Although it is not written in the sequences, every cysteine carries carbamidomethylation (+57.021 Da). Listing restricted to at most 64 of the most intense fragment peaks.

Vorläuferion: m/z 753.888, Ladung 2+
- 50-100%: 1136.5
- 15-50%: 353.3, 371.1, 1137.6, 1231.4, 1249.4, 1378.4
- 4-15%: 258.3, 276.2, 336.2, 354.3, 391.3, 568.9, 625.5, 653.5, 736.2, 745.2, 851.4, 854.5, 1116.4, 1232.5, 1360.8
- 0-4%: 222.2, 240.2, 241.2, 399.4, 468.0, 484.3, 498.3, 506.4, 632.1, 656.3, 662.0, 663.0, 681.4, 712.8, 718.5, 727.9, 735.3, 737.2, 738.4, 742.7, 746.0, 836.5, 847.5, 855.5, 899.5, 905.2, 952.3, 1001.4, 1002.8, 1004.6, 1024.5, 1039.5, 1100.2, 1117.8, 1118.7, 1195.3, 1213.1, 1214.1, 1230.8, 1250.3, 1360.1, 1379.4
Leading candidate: KEIPSTVVFDDEK, 0.99
Mods: none
Molecular formula: C67H107N15O24
Calculated mass: 1505.7613 Da
Share of listed intensity explained: 77%
Backbone bonds with an ion: 10 of 12
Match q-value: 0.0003
Measured neutral mass: 1505.761 Da
Residues the ladder does not order: S5-T6
Fragment annotation: 276.2 y(2) | 391.3 y(3) | 653.5 y(5) | 851.4 y(7) | 1039.5 y(9) | 1136.5 y(10) | 568.9 y(10)++ | 1249.4 y(11) | 625.5 y(11)++ | 1378.4 y(12) | 258.3 b(2) | 371.1 b(3) | 656.3 b(6) | 854.5 b(8) | 1001.4 b(9) | 1116.4 b(10) | 1231.4 b(11) | 1360.8 b(12) | 240.2 b(2)-H2O | 353.3 b(3)-H2O | 745.2 precursor-H2O++ | 855.5 b(8) isotope | 1137.6 y(10) isotope | 1250.3 y(11) isotope | 1379.4 y(12) isotope

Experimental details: The origin of the sample is Oryza sativa. Recorded for this sample: material: undifferentiated cultured cells; extract: tryptic digest; fraction: IEF fraction 1. enzyme=trypsin. Spectrometer: LTQ Orbitrap. Low-resolution MS/MS; allow 0.5 m/z on fragment masses.